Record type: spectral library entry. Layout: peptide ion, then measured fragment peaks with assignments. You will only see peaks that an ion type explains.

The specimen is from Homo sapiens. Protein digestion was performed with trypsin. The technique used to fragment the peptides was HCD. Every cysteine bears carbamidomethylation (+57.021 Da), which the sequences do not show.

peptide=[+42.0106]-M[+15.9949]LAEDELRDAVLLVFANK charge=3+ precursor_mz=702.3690
120.081	103	immonium F
129.102	68	y1-18
147.112	68	y1
239.140	70	b2-64
244.131	49	y2-17
261.156	150	y2
275.144	174	a2
285.127	133	b2-18
303.138	64	b2
332.195	112	y3
374.173	53	b3
479.260	173	y4
578.331	145	y5
601.770	80	b10^2
651.307	72	b11^2
679.907	56	y12^2
681.039	147	parent-64^3
691.408	95	y6
801.942	128	y14^2
804.500	67	y7
866.467	278	y15^2
901.986	999	y16^2
958.523	297	y17^2
1202.529	59	b10
Chance of being right: 99%